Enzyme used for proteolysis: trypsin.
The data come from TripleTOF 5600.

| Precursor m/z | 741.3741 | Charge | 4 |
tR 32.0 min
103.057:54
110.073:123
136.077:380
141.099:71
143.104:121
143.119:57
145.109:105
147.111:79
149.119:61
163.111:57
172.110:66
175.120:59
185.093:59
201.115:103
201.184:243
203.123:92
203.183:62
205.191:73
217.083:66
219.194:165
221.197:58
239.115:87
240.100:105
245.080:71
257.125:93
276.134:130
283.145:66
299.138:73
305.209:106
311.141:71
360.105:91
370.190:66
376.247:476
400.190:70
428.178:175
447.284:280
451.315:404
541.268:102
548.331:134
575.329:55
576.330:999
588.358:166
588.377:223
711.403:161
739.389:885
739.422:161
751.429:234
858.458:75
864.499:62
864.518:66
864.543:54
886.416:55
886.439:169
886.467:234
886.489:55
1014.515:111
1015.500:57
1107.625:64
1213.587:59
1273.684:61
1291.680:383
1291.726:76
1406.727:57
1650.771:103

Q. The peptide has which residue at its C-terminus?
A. Lysine (K).

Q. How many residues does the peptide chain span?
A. Number of residues: 20.

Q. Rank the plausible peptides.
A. [iTRAQ8plex]-AAEYFQQAVDEDPSNELYHK[iTRAQ8plex] [high]

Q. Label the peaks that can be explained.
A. {"451.315": "y1", "588.377": "y2", "751.429": "y3", "864.518": "y4", "1107.625": "y6", "1291.680": "y8", "1406.727": "y9", "1650.771": "y11", "376.247": "b1", "447.284": "b2", "576.330": "b3", "739.389": "b4", "886.467": "b5", "1014.515": "b6", "1213.587": "b8", "1273.684": "y8-H2O", "548.331": "a3", "858.458": "a5", "185.093": "int(PS)", "257.125": "int(QQ)", "276.134": "int(FQ)", "428.178": "int(PSNE)", "110.073": "imm H", "136.077": "imm Y", "305.209": "tag ion"}

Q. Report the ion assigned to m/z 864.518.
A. The peak at m/z 864.518 comes from y4, that is, the last 4 residues (LYHK), charge 1+.

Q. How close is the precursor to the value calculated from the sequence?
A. Error in ppm: +2.3 (calculated m/z 741.3724).